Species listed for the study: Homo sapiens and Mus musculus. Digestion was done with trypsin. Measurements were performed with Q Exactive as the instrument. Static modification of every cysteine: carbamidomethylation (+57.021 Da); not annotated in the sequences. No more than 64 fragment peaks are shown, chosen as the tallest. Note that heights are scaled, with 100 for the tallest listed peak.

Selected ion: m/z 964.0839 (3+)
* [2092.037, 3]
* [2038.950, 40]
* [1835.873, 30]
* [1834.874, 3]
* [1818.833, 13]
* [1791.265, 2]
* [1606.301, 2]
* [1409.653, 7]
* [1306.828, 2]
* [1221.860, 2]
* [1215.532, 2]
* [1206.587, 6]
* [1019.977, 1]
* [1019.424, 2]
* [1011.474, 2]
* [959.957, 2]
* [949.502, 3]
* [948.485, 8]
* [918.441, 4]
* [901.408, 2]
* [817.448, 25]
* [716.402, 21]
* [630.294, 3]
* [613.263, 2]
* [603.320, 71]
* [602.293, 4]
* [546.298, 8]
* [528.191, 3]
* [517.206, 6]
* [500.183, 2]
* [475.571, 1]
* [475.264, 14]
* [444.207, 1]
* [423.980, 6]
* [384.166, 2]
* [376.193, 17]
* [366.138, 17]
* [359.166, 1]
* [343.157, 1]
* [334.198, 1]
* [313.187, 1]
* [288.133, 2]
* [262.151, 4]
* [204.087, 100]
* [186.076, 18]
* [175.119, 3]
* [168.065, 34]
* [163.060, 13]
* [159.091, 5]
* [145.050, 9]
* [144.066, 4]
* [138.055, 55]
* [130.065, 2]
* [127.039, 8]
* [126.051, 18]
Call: WTNDLGSN(+1054.37)MTIGAVNSR, 90%
Modifications: an N-glycan of composition HexNAc2Hex4 on N8 | Calculated mass: 2889.2332 Da | Matched intensity: 83% | Cleavages seen: 12 of 16 | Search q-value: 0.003 | Organism: Gallus gallus | Measured neutral mass: 2889.230 Da | Residues whose order the peaks leave open: W1-T2, N3-D4, G6-N8
Ions assigned:
* [2092.037, 3] ?
* [2038.950, 40] Y1+
* [1835.873, 30] Y0+
* [1834.874, 3] ?
* [1818.833, 13] ?
* [1791.265, 2] ?
* [1606.301, 2] ?
* [1409.653, 7] ?
* [1306.828, 2] ?
* [1221.860, 2] ?
* [1215.532, 2] b11-H2O+
* [1206.587, 6] y12+
* [1019.977, 1] Y1++
* [1019.424, 2] b9+
* [1011.474, 2] ?
* [959.957, 2] ?
* [949.502, 3] ?
* [948.485, 8] y9+
* [918.441, 4] Y0++
* [901.408, 2] ?
* [817.448, 25] y8+
* [716.402, 21] y7+
* [630.294, 3] b5+
* [613.263, 2] b5-NH3+
* [603.320, 71] y6+
* [602.293, 4] a5+
* [546.298, 8] y5+
* [528.191, 3] Hex2HexNAc
* [517.206, 6] b4+
* [500.183, 2] b4-NH3+
* [475.571, 1] ?
* [475.264, 14] y4+
* [444.207, 1] internal TNDL
* [423.980, 6] ?
* [384.166, 2] b3-H2O+
* [376.193, 17] y3+
* [366.138, 17] HexHexNAc
* [359.166, 1] y3-NH3+
* [343.157, 1] ?
* [334.198, 1] ?
* [313.187, 1] ?
* [288.133, 2] b2+
* [262.151, 4] y2+
* [204.087, 100] HexNAc
* [186.076, 18] HexNAc-H2O
* [175.119, 3] y1+
* [168.065, 34] HexNAc-2H2O
* [163.060, 13] ?
* [159.091, 5] immonium W
* [145.050, 9] ?
* [144.066, 4] HexNAc fragment
* [138.055, 55] HexNAc fragment
* [130.065, 2] ?
* [127.039, 8] ?
* [126.051, 18] ?